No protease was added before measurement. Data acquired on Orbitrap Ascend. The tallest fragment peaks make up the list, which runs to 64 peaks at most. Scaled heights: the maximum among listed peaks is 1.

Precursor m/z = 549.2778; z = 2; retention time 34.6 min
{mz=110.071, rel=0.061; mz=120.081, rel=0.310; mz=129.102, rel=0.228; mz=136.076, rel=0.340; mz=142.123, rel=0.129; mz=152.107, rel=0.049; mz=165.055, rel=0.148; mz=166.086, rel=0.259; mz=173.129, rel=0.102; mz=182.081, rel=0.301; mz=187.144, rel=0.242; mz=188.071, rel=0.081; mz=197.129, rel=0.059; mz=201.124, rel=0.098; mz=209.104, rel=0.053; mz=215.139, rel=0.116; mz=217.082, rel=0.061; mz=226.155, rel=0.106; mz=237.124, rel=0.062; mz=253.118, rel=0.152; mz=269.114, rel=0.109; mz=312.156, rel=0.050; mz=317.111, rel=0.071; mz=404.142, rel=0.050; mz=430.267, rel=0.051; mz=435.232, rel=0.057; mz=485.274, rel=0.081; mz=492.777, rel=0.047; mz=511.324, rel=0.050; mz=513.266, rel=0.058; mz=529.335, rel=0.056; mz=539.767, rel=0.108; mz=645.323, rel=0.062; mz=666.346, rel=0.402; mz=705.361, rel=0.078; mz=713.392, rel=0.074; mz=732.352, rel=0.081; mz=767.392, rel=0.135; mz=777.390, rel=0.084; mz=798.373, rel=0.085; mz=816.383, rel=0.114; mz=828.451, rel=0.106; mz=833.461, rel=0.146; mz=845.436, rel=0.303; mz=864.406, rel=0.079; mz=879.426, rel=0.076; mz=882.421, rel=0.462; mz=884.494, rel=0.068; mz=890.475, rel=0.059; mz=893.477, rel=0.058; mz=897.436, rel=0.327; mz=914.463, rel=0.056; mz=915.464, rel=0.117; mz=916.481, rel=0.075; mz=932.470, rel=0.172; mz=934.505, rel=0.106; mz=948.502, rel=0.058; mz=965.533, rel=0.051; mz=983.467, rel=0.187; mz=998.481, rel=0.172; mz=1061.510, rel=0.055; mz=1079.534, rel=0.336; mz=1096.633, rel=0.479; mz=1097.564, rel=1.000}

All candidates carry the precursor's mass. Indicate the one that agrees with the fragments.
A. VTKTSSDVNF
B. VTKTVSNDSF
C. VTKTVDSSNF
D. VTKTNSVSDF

B, peptide VTKTVSNDSF. Series b and y, matched ions: 6 for A, 9 for B, 7 for C and 6 for D.

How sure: confident, 99%
Fragment matches: imm(F) (120.08), y1 (166.09), a2 (173.13), b2 (201.12), y2 (253.12), SND internal (317.11), SNDS internal (404.14), b4 (430.27), b5-H2O (511.32), b5 (529.34), b8 (845.44), y8-H2O (879.43), y8 (897.44), b9-H2O (914.46), b9 (932.47), y9 (998.48)